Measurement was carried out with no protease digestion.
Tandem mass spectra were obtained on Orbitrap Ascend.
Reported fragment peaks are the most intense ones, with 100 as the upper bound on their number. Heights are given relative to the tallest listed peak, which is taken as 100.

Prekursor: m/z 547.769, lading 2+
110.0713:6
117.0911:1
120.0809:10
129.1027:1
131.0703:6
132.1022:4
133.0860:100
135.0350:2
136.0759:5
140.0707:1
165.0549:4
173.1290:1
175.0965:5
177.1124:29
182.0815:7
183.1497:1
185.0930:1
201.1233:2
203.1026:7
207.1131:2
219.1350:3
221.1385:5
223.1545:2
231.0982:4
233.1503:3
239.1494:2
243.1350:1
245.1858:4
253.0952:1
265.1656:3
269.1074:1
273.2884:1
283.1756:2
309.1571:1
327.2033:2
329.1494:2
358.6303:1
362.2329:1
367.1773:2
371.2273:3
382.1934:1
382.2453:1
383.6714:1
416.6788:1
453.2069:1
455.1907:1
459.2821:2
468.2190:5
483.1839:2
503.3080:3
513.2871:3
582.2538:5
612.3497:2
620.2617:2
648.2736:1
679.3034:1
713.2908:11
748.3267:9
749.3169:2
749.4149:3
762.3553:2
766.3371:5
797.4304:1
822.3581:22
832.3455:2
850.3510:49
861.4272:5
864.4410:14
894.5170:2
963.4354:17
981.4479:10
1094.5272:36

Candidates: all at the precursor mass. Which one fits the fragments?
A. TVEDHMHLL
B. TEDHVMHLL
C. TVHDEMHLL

B fits best. Matched b and y ions stand at 9 for A, 13 for B and 10 for C.

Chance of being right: 99%
Fragment annotation:
  132.1022 y1+
  245.1858 y2+
  382.2453 y3+
  513.2871 y4+
  612.3497 y5+
  749.4149 y6+
  864.4410 y7+
  231.0982 b2+
  483.1839 b4+
  582.2538 b5+
  713.2908 b6+
  850.3510 b7+
  963.4354 b8+
  832.3455 b7-H2O+
  416.6788 b7-H2O++
  203.1026 a2+
  455.1907 a4+
  822.3581 a7+
  1094.5272 prec+
  382.1934 int MHL
  110.0713 immonium H